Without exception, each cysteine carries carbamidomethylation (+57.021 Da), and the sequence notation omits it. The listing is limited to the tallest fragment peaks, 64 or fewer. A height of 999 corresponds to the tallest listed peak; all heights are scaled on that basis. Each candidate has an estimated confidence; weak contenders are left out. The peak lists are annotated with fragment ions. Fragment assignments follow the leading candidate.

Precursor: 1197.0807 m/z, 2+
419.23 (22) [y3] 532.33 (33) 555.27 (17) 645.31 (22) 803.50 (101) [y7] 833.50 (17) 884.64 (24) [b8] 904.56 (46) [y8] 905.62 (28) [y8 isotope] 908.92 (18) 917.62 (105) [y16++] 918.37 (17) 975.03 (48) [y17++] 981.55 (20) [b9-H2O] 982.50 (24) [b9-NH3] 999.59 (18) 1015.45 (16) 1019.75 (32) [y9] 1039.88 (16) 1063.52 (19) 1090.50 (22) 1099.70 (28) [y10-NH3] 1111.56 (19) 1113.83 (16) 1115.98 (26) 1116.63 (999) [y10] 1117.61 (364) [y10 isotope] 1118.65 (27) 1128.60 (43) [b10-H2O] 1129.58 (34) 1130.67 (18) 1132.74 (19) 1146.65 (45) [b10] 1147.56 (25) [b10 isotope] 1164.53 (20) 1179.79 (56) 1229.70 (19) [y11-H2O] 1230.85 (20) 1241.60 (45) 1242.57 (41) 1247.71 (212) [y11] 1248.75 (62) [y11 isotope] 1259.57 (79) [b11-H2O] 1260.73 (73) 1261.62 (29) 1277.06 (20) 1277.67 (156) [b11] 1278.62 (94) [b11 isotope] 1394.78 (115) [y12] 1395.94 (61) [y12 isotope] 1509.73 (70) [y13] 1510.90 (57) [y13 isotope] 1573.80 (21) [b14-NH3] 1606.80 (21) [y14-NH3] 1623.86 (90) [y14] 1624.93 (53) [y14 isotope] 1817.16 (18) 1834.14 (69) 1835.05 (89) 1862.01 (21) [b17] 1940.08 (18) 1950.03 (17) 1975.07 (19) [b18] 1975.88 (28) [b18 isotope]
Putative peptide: ITTEDPLNDFMPDTGTIIAYR(+10) - firm
PTMs: a heavy SILAC label on R21
Chemical formula: C99[13C]6H163N21[15N]4O36S
Monoisotopic mass: 2392.1496 Da
Intensity explained: 78%
Bond coverage: 12 of 20
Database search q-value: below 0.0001
From protein: Pyruvate carboxylase (pycA, A0A0H3JRU9)
Residues: 347-367
Species: Staphylococcus aureus
Measured neutral mass: 2392.147 Da
Order not shown by the fragments: I1-E4, P6-L7, G15-I17, A19-R21

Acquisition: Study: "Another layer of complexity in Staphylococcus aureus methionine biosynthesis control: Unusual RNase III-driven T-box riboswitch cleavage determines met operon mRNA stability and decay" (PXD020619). The specimen is from Staphylococcus aureus subsp. aureus str. Newman. Proteins were digested with trypsin. For these spectra the fragmentation method was CID. Fragment m/z values are accurate only to about 0.5.